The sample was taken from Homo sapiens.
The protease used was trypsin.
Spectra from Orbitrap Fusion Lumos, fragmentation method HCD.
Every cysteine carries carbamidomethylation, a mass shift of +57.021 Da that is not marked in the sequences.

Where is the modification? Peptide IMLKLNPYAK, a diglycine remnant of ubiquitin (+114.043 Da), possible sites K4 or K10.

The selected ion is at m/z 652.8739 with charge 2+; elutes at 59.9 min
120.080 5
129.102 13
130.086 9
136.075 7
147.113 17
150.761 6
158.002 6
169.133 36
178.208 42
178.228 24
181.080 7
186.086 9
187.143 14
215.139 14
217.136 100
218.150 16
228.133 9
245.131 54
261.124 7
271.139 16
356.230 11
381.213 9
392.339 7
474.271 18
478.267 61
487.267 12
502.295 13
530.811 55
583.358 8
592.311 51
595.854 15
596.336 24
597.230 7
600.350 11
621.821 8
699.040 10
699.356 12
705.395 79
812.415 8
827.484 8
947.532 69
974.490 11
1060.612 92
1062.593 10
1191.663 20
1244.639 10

The modification is assigned to K4: IMLK(+114.04)LNPYAK. Ion(s) y1 at 147.113, y2 at 218.150 and y6 at 705.395: match for K4, no match for K10.

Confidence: 99%
Fragment annotation: 147.11 y1, 218.15 y2, 381.21 y3, 478.27 y4, 592.31 y5, 705.40 y6, 947.53 y7, 474.27 y7²⁺, 1060.61 y8, 530.81 y8²⁺, 1191.66 y9, 596.34 y9²⁺, 245.13 b2, 600.35 b4, 827.48 b6, 129.10 y1-H2O, 130.09 y1-NH3, 217.14 a2, 228.13 int LN, 261.12 int PY, 356.23 int LK(+114.04), 487.27 int MLK(+114.04), 583.36 int LK(+114.04)LN, 136.08 imm(Y)